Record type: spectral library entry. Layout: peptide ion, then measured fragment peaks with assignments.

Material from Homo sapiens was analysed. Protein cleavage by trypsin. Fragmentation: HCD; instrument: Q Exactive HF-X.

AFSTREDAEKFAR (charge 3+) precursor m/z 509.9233
(110.072 2248) (115.001 530) (115.088 643) (120.081 9813) [immonium F] (125.717 480) (126.745 516)
(129.102 8393) (130.087 1053) (136.076 1734) (141.152 573) (147.112 2556) (157.133 812)
(166.062 2405) (166.086 1390) (175.118 2810) [y1] (183.113 521) (185.090 570) (191.118 6640) [a2]
(198.371 726) (216.097 893) (219.112 1184) [b2] (223.155 1146) (225.934 563) (234.123 1623)
(240.133 537) (246.157 502) [y2] (247.109 526) (251.103 529) (251.149 4052) (261.162 531) [y4(2+)]
(267.108 517) (300.114 530) (303.176 629) (352.377 511) (361.201 1097) [y6(2+)] (364.232 526)
(393.223 1911) [y3] (464.993 507) (486.240 1043) [y12(3+)] (503.915 633) [prec-18(3+)] (504.259 532) (521.316 1125) [y4]
(522.309 555) (611.810 704) [y10(2+)] (614.321 550) (615.296 726) (627.735 701) (644.372 973)
(646.814 826) [y11-17(2+)] (655.328 9999) [y11(2+)] (708.387 500) (720.347 699) [y12-17(2+)] (728.861 3418) [y12(2+)] (764.404 539)
(768.449 4299) (773.405 1209) (776.369 1455) (792.240 698) (792.406 608) (807.361 711) [b7]
(1034.570 502) (1037.471 486) (1038.146 472) (1408.320 549)
Confidence: almost certain, 99%

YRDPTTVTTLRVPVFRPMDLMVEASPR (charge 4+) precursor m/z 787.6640
(255.146 1662) [y2-17] (283.637 939) (283.800 882) (303.144 1468) [b2-17] (320.173 1267) [b2] (338.182 1423)
(353.134 857) (430.241 3343) [y4] (435.199 3189) [b3] (485.287 942) (559.289 1151) [y5] (611.808 1038)
(635.021 2270) [b16(3+)] (635.355 3119) [b16(3+) 13C] (652.859 1046) [b11(2+)] (658.355 993) [y6] (749.400 6002) [b19(3+)] (749.730 9999) [b19(3+) 13C]
(760.396 881) (765.375 900) (772.136 882) (772.392 1136) (773.153 1201) (776.404 1849)
(776.659 2631) (776.909 4984) (777.155 5463) (778.904 1115) (780.162 1694) (782.404 1849)
(783.163 936) [prec-18(4+)] (783.410 2977) [prec-17(4+)] (783.662 4760) [prec-17(4+) 13C] (783.912 4230) [prec-17(4+) 13C2] (789.378 1135) [y7] (792.889 821)
(794.416 897) (803.436 1398) (833.406 868) [b7] (872.956 2569) [y15(2+)] (873.440 3057) (894.955 1321)
(898.480 865) (902.479 4330) [y8] (903.471 2233) (904.461 922) (905.164 3567) [y24(3+)] (905.486 7994)
(922.479 1350) [y16(2+)] (930.471 1020) [b24(3+)] (937.487 1477) (938.146 1025) (943.508 3295) [y25(3+)] (959.498 3027) [b25(3+)]
(1016.529 1193) (1017.502 952) [y9] (1031.529 887) (1052.529 882) (1073.574 824) (1108.562 856)
(1245.587 953) [y11] (1409.212 1007) (1774.121 1270) (3168.994 868)
Confidence: almost certain, 99%

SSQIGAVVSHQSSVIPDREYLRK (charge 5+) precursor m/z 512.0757
(177.033 1001) (185.128 3918) (185.165 2005) (187.144 3493) (194.612 1103) (195.042 999)
(197.127 1141) (199.180 1492) (201.122 1465) (207.112 1269) (215.139 1979) (220.600 1232)
(221.128 5224) (225.097 1523) (230.114 1918) (234.122 1556) (243.140 1229) (249.122 1115)
(272.170 1805) (274.102 1632) (303.128 1488) [b3] (306.072 1274) (399.754 1418) (474.744 1376) [b10-18(2+)]
(485.283 2563) (503.265 1501) (503.779 1709) (525.782 1535) (538.795 8031) [y8(2+)] (546.294 1606)
(576.641 1642) [y14(3+)] (595.335 1100) [y9(2+)] (597.834 1080) (605.655 2099) [y15(3+)] (605.982 1725) (608.867 1918)
(610.840 5571) (613.294 1083) (638.678 3205) [y16(3+)] (638.837 1009) (645.363 1632) (661.837 2121)
(666.355 3774) (671.691 1710) [y17(3+)] (675.361 9999) (683.374 1119) (684.329 1004) (688.382 1147) [y11(2+)]
(689.368 1006) (711.882 1551) (712.378 1595) (714.381 1316) [y19(3+)] (715.369 1228) (731.899 2134) [y12(2+)]
(775.419 4016) (776.406 2414) (793.466 2888) (794.454 1487) (795.933 1900) [y13(2+)] (796.422 1535)
(797.404 1090) (798.500 1376) (808.428 2546) (1870.986 1514)
Confidence: almost certain, 99%